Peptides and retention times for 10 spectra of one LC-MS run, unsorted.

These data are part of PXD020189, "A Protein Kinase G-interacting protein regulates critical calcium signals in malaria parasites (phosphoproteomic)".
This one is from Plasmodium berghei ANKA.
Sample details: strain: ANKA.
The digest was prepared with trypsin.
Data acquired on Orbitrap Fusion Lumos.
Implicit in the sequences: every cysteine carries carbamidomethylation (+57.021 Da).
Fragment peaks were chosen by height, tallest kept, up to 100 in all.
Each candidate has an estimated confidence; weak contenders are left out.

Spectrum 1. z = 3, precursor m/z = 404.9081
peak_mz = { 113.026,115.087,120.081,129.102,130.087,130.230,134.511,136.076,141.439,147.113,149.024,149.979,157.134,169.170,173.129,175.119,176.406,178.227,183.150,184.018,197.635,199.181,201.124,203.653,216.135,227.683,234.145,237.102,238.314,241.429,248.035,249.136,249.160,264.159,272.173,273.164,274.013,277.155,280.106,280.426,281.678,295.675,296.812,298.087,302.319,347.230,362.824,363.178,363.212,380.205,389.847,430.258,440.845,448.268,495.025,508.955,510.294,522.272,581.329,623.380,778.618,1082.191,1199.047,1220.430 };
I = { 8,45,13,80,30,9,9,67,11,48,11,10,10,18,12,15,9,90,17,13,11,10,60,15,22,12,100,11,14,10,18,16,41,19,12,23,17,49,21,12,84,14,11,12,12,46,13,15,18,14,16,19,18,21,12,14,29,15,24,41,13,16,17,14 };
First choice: KHNPLLYISK, secure, 99%
Annotation: 129.102 (y1-H2O); 130.087 (y1-NH3); 136.076 (Imm-Y); 147.113 (y1); 216.135 (y2-H2O); 234.145 (y2); 249.136 (b2-NH3); 295.675 (b5 2+); 347.230 (y3); 363.178 (b3-NH3); 380.205 (b3); 510.294 (y4); 623.380 (y5)
tR = 38.9 min

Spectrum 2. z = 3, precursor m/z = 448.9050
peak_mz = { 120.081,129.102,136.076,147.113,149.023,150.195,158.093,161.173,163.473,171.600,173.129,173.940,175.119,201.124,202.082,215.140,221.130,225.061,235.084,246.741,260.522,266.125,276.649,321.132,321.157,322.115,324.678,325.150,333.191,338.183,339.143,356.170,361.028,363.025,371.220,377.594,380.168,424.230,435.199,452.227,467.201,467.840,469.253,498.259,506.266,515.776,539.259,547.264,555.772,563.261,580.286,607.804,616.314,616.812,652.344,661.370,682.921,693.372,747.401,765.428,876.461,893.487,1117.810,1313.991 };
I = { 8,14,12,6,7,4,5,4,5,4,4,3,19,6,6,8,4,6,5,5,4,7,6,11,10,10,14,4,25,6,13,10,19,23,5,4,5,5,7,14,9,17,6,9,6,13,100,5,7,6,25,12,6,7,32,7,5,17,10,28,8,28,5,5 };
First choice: LSNHQLISNYR, secure, 99%
Annotation: 136.076 (Imm-Y); 158.093 (y1-NH3); 173.129 (a2); 175.119 (y1); 201.124 (b2); 202.082 (internal SN); 266.125 (internal HQ); 321.132 (internal SNH-H2O); 321.157 (y2-NH3); 338.183 (y2); 339.143 (internal SNH); 380.168 (internal NHQ); 424.230 (a4); 435.199 (b4-NH3); 452.227 (b4); 467.201 (internal SNHQ); 515.776 (y8 2+); 539.259 (y4); 563.261 (b5-NH3); 580.286 (b5); 607.804 (y10-NH3 2+); 616.314 (y10 2+); 616.812 (y10 2+ isotope); 652.344 (y5); 693.372 (b6); 765.428 (y6); 876.461 (b8-NH3); 893.487 (b8)
tR = 36.3 min

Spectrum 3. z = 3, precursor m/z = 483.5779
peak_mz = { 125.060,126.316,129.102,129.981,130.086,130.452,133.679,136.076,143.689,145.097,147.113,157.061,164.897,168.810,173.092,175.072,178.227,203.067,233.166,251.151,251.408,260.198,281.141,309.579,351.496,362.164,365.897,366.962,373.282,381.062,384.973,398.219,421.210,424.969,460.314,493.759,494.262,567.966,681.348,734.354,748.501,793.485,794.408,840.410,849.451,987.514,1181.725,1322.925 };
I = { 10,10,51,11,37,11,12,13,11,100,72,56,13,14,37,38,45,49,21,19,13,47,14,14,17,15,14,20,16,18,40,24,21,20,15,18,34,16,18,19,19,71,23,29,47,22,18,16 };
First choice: SDFLHTCQSIIK, secure, 99%
Annotation: 129.102 (y1-H2O); 130.086 (y1-NH3); 147.113 (y1); 175.072 (a2); 203.067 (b2); 260.198 (y2); 373.282 (y3); 398.219 (internal FLH); 460.314 (y4); 493.759 (y8 2+); 681.348 (y11 2+); 849.451 (y7)
tR = 50.7 min

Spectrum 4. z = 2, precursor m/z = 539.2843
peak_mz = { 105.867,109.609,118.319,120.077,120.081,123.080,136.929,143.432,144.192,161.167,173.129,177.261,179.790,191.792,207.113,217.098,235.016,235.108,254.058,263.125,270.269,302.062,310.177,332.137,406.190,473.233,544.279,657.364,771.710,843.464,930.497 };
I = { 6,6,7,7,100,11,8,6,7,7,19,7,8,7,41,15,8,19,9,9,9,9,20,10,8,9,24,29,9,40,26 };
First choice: FSSVISFYK, secure, 99%
Annotation: 120.081 (Imm-F); 207.113 (a2); 217.098 (b2-H2O); 235.108 (b2); 310.177 (y2); 544.279 (y4); 657.364 (y5); 843.464 (y7); 930.497 (y8)
tR = 60.0 min

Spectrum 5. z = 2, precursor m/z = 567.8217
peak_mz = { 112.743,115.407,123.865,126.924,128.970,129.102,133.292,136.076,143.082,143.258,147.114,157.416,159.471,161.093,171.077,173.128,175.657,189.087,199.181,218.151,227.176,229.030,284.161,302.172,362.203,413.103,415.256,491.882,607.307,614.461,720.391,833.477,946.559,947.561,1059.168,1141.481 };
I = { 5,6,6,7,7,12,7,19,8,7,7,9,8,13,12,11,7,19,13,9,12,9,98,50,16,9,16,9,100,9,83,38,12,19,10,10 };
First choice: STLLLGSTGSAK, secure, 99%
Annotation: 129.102 (y1-H2O); 147.114 (y1); 161.093 (a2); 171.077 (b2-H2O); 189.087 (b2); 199.181 (internal LL-CO); 218.151 (y2); 227.176 (internal LL); 284.161 (b3-H2O); 302.172 (b3); 362.203 (y4); 415.256 (b4); 607.307 (y7); 720.391 (y8); 833.477 (y9); 946.559 (y10)
tR = 46.0 min

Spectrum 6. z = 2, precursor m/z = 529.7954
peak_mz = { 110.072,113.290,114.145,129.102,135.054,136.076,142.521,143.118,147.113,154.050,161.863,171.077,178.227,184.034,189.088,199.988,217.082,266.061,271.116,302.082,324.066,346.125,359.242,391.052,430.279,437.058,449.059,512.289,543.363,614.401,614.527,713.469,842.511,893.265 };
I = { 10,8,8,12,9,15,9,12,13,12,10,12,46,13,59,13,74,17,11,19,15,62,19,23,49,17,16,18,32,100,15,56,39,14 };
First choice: SEEVAIAALR, secure, 99%
Annotation: 189.088 (a2); 217.082 (b2); 346.125 (b3); 359.242 (y3); 430.279 (y4); 543.363 (y5); 614.401 (y6); 713.469 (y7); 842.511 (y8)
tR = 51.0 min

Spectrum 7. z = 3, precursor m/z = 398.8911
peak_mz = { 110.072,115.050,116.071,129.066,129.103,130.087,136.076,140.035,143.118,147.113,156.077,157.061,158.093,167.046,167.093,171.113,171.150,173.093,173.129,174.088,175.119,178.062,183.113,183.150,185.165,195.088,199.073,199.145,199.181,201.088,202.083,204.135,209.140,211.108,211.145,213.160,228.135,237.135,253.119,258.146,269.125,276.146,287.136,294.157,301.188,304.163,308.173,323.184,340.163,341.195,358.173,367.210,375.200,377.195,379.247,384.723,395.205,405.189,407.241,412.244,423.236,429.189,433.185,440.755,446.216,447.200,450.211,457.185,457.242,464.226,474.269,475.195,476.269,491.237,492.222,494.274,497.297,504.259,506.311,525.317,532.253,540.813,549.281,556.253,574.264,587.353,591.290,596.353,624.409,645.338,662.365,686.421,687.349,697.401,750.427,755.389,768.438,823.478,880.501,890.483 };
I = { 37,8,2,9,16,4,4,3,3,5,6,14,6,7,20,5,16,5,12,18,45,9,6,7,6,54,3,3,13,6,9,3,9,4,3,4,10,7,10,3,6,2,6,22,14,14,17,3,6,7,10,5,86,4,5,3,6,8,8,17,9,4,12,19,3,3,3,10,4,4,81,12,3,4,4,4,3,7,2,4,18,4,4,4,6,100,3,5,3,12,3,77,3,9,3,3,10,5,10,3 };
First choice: NSLGHVLVAER, secure, 99%
Annotation: 110.072 (Imm-H); 143.118 (internal LG-CO); 158.093 (y1-NH3); 167.093 (internal GH-CO); 171.113 (internal LG); 173.093 (internal AE-CO); 174.088 (a2); 175.119 (y1); 185.165 (internal VL-CO); 195.088 (internal GH); 201.088 (internal AE); 202.083 (b2); 209.140 (internal HV-CO); 213.160 (internal VL); 237.135 (internal HV); 258.146 (internal SLG); 287.136 (y2-NH3); 294.157 (internal GHV); 304.163 (y2); 308.173 (internal LGH); 358.173 (y3-NH3); 375.200 (y3); 395.205 (internal SLGH); 407.241 (internal LGHV); 412.244 (y7 2+); 440.755 (y8 2+); 457.242 (y4-NH3); 474.269 (y4); 491.237 (b5-H2O); 492.222 (b5-NH3); 497.297 (y9 2+); 540.813 (y10 2+); 587.353 (y5); 591.290 (b6-NH3); 686.421 (y6); 823.478 (y7); 880.501 (y8)
tR = 40.4 min

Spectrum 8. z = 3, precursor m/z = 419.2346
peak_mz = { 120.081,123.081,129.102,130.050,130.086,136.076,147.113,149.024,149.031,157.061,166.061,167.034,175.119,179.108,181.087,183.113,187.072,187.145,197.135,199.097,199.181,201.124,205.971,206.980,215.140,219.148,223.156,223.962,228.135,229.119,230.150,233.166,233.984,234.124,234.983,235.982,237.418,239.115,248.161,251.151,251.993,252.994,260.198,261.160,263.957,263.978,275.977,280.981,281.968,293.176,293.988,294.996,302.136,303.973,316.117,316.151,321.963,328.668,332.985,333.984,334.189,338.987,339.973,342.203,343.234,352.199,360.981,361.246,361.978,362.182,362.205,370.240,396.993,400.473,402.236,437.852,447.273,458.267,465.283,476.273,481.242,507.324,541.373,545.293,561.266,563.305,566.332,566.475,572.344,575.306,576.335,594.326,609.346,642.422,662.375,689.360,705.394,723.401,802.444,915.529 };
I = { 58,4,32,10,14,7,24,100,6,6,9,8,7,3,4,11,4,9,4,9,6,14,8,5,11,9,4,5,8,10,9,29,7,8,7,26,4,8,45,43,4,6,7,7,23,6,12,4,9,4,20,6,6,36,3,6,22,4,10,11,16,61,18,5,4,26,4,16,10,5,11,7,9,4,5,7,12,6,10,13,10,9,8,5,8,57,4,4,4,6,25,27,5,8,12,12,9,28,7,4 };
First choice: IHTIEVSDLTK, secure, 99%
Annotation: 129.102 (y1-H2O); 130.086 (y1-NH3); 147.113 (y1); 223.156 (a2); 230.150 (y2-H2O); 248.161 (y2); 251.151 (b2); 302.136 (internal VSD); 316.151 (internal EVS); 334.189 (b3-H2O); 342.203 (internal IEV); 343.234 (y3-H2O); 352.199 (b3); 361.246 (y3); 447.273 (b4-H2O); 458.267 (y4-H2O); 465.283 (b4); 476.273 (y4); 481.242 (internal HTIE); 545.293 (y5-H2O); 563.305 (y5); 566.332 (a5); 594.326 (b5); 662.375 (y6)
tR = 46.6 min

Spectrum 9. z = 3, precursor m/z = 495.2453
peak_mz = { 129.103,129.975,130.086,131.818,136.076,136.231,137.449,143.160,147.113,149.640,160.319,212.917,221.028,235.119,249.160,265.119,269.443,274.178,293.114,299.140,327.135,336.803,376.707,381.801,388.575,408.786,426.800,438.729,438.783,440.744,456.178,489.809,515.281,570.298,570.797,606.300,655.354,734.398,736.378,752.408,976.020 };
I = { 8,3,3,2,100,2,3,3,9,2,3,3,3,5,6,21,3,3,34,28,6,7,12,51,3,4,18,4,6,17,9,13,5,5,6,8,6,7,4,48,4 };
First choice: YYEYIPHENKK, secure, 99%
Annotation: 129.103 (y1-H2O); 130.086 (y1-NH3); 136.076 (Imm-Y); 147.113 (y1); 235.119 (internal PH); 265.119 (internal YE-CO); 293.114 (internal YE); 299.140 (a2); 327.135 (b2); 376.707 (y6 2+); 456.178 (b3); 570.298 (y9-H2O 2+); 570.797 (y9-H2O 2+ isotope); 606.300 (internal PHENK); 655.354 (y5); 734.398 (y6-H2O); 752.408 (y6)
tR = 33.7 min

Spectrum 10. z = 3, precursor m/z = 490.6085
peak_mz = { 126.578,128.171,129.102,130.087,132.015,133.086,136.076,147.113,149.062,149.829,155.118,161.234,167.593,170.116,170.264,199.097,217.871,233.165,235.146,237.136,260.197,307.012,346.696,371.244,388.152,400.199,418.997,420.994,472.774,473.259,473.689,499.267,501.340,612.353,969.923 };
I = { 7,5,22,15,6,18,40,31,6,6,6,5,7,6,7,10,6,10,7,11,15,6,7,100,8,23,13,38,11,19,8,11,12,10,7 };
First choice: YVHVINNEQILK, secure, 99%
Annotation: 129.102 (y1-H2O); 130.087 (y1-NH3); 136.076 (Imm-Y); 147.113 (y1); 235.146 (a2); 260.197 (y2); 400.199 (b3); 499.267 (b4); 501.340 (y4); 612.353 (b5)
tR = 45.6 min